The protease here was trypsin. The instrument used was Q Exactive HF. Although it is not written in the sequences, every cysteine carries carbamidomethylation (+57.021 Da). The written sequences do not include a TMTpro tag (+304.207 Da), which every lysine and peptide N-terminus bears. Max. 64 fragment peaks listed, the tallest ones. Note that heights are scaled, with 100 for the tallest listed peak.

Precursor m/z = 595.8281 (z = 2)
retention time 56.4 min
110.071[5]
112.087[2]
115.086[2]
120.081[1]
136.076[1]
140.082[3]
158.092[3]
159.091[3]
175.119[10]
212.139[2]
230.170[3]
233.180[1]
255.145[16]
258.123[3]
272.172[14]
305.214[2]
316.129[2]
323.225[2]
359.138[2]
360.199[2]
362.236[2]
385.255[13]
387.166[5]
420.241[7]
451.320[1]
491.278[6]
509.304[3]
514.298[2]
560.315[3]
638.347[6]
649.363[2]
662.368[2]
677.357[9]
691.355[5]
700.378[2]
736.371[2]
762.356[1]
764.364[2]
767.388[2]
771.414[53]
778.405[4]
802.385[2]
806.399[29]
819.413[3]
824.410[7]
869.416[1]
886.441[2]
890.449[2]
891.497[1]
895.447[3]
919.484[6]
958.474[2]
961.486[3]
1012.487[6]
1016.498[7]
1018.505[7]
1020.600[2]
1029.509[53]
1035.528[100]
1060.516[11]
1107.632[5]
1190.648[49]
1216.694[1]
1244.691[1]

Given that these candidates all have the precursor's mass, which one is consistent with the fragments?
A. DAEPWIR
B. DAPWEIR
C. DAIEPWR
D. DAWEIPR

Best fit: D
Series b and y, matched ions: 5 for A, 5 for B, 5 for C and 11 for D.

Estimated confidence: very high, 99%
Annotation:
112.087 → imm. R-NH3
158.092 → y1-NH3
159.091 → imm. W
175.119 → y1
255.145 → y2-NH3
272.172 → y2
305.214 → whole tag
385.255 → y3
387.166 → int AWE
420.241 → b1
491.278 → b2
514.298 → y4
649.363 → a3
677.357 → b3
700.378 → y5
771.414 → y6
778.405 → a4
806.399 → b4
919.484 → b5
1190.648 → precursor